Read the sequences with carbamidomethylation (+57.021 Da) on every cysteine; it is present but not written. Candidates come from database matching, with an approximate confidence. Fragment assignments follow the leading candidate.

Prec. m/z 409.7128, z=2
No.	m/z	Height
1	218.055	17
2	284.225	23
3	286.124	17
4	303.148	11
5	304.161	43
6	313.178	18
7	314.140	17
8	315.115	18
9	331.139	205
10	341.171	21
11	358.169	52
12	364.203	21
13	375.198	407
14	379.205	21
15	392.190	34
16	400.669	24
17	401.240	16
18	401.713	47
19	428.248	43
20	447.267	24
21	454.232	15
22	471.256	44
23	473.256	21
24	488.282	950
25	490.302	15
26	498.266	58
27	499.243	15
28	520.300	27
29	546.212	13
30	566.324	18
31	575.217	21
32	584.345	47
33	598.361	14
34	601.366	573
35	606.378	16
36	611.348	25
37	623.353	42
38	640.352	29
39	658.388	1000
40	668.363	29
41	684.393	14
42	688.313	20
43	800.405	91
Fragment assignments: y(2) +ER at 304.161, y(3) +A at 375.198, y(4) +L at 488.282, y(5) +L at 601.366, y(6) +G at 658.388, b(3) +CGL at 331.139, y(3)-NH3 at 358.169, y(4)-NH3 at 471.256, y(5)-NH3 at 584.345, a(3) at 303.148
Best candidate: CGLLAER
P(correct): 99%
PTMs: only the fixed ones; Formula: C33H59N11O11S; Error: -0.7 ppm; Explained intensity: 80%; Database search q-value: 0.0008; Protein: Macrophage migration inhibitory factor (MIF, P14174); Protein positions: 81-87; Taxon: Homo sapiens; Cleavage: one end was not made by the enzyme; Stretches of unproven order: E6-R7

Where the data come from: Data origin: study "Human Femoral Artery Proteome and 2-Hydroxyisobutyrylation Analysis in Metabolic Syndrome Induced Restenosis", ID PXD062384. The origin of the sample is Homo sapiens. Protein digestion was performed with trypsin. What were the spectra measured on? timsTOF Pro. These are deconvoluted peaks, so an ion of higher charge, the precursor included, can appear at its 1+ m/z.